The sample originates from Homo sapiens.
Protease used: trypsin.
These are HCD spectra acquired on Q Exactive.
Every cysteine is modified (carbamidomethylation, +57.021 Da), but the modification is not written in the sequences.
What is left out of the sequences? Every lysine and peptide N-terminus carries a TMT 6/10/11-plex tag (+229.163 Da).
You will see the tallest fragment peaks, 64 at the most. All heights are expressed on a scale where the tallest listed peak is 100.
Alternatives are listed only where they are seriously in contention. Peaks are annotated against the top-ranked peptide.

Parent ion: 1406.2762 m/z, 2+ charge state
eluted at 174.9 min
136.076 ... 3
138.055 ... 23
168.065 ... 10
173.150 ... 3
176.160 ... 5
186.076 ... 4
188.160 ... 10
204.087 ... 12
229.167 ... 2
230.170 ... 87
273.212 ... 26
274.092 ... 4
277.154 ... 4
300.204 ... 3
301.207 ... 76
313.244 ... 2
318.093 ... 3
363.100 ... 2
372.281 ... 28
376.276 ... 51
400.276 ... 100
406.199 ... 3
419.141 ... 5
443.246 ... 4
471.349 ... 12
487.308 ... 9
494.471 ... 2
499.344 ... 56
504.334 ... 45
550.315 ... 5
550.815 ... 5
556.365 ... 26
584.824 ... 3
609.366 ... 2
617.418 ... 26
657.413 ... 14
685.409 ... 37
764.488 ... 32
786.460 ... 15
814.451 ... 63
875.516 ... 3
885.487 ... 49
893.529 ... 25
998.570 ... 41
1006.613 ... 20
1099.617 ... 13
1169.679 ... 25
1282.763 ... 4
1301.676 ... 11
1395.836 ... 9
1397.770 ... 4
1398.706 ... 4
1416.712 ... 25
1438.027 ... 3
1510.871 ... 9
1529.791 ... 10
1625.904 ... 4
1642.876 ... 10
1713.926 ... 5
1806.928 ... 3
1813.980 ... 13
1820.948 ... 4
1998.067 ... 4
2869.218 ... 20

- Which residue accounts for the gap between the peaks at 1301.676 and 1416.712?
  The gap equals 115.036 and corresponds to aspartate (D), which has a residue mass of 115.027.

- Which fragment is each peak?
  y_1 +K = 376.276, y_2 +Q = 504.334, y_3 +L = 617.418, y_4 +F = 764.488, y_5 +E = 893.529, y_6 +L = 1006.613, y_7 +Y = 1169.679, y_8 +L = 1282.763, y_9 +L = 1395.836, y_10 +D = 1510.871, y_11 +D = 1625.904, y_13 +TS = 1813.980, b_1 +A = 301.207, b_2 +V = 400.276, b_3 +V = 499.344, b_4 +G = 556.365, b_5 +E = 685.409, b_6 +E = 814.451, b_7 +A = 885.487, b_8 +L = 998.570, b_9 +T = 1099.617, b_11 +SD = 1301.676, b_12 +D = 1416.712, b_13 +L = 1529.791, b_14 +L = 1642.876, y_2-NH3 = 487.308, y_5-H2O = 875.516, b_12-H2O = 1398.706, a_1 = 273.212, a_2 = 372.281, a_3 = 471.349, a_5 = 657.413, a_6 = 786.460, p-NH3^2 = 1397.770, int LY = 277.154, int SDD = 318.093, int YLE = 406.199, int TSDD = 419.141, Imm-Y = 136.076, whole tag = 230.170

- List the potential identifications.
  {"AVVGEEALTSDDLLYLEFLQK": 0.99}

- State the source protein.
  V-type proton ATPase subunit B, brain isoform (ATP6V1B2, P21281), residues 437 to 457.